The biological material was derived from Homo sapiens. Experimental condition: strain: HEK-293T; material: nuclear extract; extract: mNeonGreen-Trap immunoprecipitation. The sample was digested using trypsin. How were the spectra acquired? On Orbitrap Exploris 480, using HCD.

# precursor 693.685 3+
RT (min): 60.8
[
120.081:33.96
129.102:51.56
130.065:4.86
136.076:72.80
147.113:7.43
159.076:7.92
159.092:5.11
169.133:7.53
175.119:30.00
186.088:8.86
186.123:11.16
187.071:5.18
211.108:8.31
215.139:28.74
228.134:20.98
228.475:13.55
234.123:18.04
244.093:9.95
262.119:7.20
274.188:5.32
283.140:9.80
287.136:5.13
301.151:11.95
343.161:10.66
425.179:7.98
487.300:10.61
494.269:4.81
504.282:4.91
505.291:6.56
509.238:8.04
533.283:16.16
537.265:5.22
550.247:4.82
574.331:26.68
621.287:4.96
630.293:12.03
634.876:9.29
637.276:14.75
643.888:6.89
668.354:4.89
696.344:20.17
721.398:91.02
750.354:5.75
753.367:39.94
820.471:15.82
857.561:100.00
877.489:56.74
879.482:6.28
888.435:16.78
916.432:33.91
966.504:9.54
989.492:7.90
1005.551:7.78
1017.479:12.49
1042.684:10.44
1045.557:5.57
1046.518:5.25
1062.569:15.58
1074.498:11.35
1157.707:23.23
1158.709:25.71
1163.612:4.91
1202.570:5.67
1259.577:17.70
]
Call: RYNVYGYTGQGVFSNVVR (very high)
PTMs: none | Molecular formula: C94H139N27O27 | Calculated monoisotopic mass: 2078.0334 Da | Intensity explained: 58% | Bond coverage: 13 of 17 | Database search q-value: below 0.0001 | From protein: Serine/threonine-protein kinase PRP4 homolog (PRP4K, Q13523) | Location: 686-703 | Species: Homo sapiens | Observed mass: 2078.033 Da | Residues whose order the peaks leave open: R1-V4, N15-V16
Annotation:
[
120.081:33.96 "imm. F"
129.102:51.56 "none"
130.065:4.86 "none"
136.076:72.80 "imm. Y"
147.113:7.43 "none"
159.076:7.92 "TG internal"
159.092:5.11 "none"
169.133:7.53 "none"
175.119:30.00 "y(1)"
186.088:8.86 "GQ internal"
186.123:11.16 "none"
187.071:5.18 "none"
211.108:8.31 "none"
215.139:28.74 "none"
228.134:20.98 "none"
228.475:13.55 "none"
234.123:18.04 "none"
244.093:9.95 "none"
262.119:7.20 "none"
274.188:5.32 "y(2)"
283.140:9.80 "SNV-H2O internal"
287.136:5.13 "TGQ internal"
301.151:11.95 "SNV internal"
343.161:10.66 "none"
425.179:7.98 "none"
487.300:10.61 "y(4)"
494.269:4.81 "y(9)-H2O++"
504.282:4.91 "none"
505.291:6.56 "a(4)"
509.238:8.04 "b(8)++"
533.283:16.16 "b(4)"
537.265:5.22 "none"
550.247:4.82 "none"
574.331:26.68 "y(5)"
621.287:4.96 "b(11)-H2O++"
630.293:12.03 "b(11)++"
634.876:9.29 "none"
637.276:14.75 "none"
643.888:6.89 "none"
668.354:4.89 "a(5)"
696.344:20.17 "b(5)"
721.398:91.02 "y(6)"
750.354:5.75 "none"
753.367:39.94 "b(6)"
820.471:15.82 "y(7)"
857.561:100.00 "none"
877.489:56.74 "y(8)"
879.482:6.28 "none"
888.435:16.78 "a(7)"
916.432:33.91 "b(7)"
966.504:9.54 "none"
989.492:7.90 "none"
1005.551:7.78 "y(9)"
1017.479:12.49 "b(8)"
1042.684:10.44 "none"
1045.557:5.57 "none"
1046.518:5.25 "none"
1062.569:15.58 "y(10)"
1074.498:11.35 "b(9)"
1157.707:23.23 "none"
1158.709:25.71 "none"
1163.612:4.91 "y(11)"
1202.570:5.67 "b(10)"
1259.577:17.70 "b(11)"
]
Likely interfering peptide: VQDGKPVILLFR (2+), giving b(2) 228.13, b(3) 343.16, y(7) 857.56, y(9) 1042.68, y(10) 1157.71